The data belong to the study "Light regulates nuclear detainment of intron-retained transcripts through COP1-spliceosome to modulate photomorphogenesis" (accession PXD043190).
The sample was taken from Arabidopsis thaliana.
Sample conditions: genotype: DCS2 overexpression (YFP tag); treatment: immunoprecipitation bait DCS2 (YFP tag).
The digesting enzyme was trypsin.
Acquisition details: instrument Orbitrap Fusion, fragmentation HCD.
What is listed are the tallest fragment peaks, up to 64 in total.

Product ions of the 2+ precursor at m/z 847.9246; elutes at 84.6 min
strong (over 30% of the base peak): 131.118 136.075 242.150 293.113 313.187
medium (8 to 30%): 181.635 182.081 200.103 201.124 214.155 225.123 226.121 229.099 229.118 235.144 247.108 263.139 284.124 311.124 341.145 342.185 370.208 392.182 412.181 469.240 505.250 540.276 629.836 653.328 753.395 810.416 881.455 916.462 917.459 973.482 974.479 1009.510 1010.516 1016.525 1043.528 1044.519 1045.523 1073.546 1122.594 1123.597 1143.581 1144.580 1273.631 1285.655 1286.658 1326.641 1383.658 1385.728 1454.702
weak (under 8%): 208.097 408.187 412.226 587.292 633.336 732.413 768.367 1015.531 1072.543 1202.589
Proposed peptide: IQAGPADKPMIYVEY - high, 99%
PTMs: none
Theoretical neutral mass: 1693.8385 Da
Error: -2.3 ppm
Intensity explained: 44%
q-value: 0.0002
Termini: one end was not made by the enzyme
Residues the ladder does not order: I1-Q2, P5-D7, K8-M10
Matched peaks: 242.150 -> b2 | 293.113 -> y2-18 | 136.075 -> Y immonium | 313.187 -> b3 | 225.123 -> b2-17 | 182.081 -> y1 | 505.250 -> int PMIY | 1122.594 -> b11 | 342.185 -> int PMI | 1010.516 -> b10+i | 1009.510 -> b10 | 370.208 -> b4 | 226.121 -> int AGP | 284.124 -> int PAD | 311.124 -> y2 | 341.145 -> int GPAD | 214.155 -> a2 | 1285.655 -> b12 | 392.182 -> y3-18 | 653.328 -> b7